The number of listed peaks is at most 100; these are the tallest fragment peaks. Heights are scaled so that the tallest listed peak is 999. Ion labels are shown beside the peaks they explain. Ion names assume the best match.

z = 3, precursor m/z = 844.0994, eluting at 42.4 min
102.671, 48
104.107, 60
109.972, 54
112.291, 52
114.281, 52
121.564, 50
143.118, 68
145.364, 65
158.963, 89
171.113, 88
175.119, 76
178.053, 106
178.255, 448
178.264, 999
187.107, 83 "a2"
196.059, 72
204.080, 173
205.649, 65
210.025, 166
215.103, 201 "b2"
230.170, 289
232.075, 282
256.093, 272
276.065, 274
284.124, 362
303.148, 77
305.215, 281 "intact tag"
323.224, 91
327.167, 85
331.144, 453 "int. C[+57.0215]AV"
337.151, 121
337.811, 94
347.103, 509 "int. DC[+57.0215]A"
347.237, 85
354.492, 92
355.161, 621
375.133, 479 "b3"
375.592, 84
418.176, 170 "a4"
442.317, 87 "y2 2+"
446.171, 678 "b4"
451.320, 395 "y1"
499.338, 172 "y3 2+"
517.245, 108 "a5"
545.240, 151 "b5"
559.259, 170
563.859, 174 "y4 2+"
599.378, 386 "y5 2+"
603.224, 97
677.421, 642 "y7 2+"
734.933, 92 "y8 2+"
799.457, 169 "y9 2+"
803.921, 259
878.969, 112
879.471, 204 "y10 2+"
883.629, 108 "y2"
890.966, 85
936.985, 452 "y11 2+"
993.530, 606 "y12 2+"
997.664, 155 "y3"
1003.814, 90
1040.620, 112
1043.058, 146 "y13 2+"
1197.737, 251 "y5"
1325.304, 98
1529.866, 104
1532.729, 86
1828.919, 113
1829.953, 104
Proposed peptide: VDC[+57.0215]AVLDC[+57.0215]EDGVAENK[+304.2071]K[+304.2071], probability 99%
Molecular formula: C93[13C]14H178N24[15N]4O37S2; Precursor error: +2.5 ppm; Bonds covered: 14 of 16; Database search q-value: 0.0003; Protein match: Citramalyl-CoA lyase, mitochondrial (Clybl, Q8R4N0); Protein positions: 65-81; Precursor neutral mass: 2529.276 Da; Residues whose order the peaks leave open: V1-D2, G11-V12

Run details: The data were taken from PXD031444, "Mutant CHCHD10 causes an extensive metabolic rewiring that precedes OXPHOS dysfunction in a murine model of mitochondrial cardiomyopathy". The biological material was derived from Mus musculus. Recorded for this sample: material: heart. For digestion, trypsin was used. The measurements used Orbitrap Fusion Lumos as the mass spectrometer and HCD for fragmentation.